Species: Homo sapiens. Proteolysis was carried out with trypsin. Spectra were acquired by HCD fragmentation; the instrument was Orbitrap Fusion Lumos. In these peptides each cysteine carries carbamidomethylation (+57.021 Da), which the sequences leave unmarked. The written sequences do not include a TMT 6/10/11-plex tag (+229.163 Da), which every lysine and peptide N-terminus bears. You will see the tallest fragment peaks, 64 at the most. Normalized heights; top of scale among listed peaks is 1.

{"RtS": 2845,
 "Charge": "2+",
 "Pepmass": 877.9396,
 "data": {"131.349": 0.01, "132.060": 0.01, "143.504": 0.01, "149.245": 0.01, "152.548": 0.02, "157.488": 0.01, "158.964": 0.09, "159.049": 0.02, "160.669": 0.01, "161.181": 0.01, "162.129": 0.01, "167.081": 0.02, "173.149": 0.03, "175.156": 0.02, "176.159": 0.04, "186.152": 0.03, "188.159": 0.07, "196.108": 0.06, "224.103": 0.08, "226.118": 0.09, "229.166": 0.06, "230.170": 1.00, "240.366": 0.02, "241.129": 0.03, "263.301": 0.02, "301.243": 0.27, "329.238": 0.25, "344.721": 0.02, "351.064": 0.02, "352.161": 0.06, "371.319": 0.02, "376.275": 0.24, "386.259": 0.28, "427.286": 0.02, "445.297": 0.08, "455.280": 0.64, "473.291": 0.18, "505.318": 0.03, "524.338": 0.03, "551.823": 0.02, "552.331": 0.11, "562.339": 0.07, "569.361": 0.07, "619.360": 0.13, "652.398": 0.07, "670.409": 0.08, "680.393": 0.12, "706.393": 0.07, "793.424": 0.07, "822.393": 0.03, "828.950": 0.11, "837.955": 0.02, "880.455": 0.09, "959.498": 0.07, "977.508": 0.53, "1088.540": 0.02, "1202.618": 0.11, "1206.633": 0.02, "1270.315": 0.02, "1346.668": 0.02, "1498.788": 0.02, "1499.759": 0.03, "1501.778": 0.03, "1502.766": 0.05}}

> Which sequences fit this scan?
VGS[+79.9663]PQPSSSGGEK
Match confidence: confident

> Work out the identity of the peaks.
230.170 [intact tag] | 455.280 [b3-98] | 977.508 [y8] | 386.259 [b2] | 301.243 [a1] | 329.238 [b1] | 376.275 [y1] | 619.360 [y4] | 680.393 [b5-98] | 828.950 [precursor-98^2] | 1202.618 [y10] | 552.331 [b4-98] | 880.455 [y7] | 226.118 [internal PQ] | 793.424 [y6] | 706.393 [y5] | 562.339 [y3] | 959.498 [y8-18] | 505.318 [y2] | 1088.540 [y9-17]

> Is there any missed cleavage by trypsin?
No missed sites.

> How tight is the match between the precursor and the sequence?
The calculated value is m/z 877.9399, and the resulting error is -0.4 ppm.

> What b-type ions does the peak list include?
b1 and b2.

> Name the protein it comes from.
ATP-dependent DNA helicase Q4 (RECQL4, O94761), residues 249 to 261.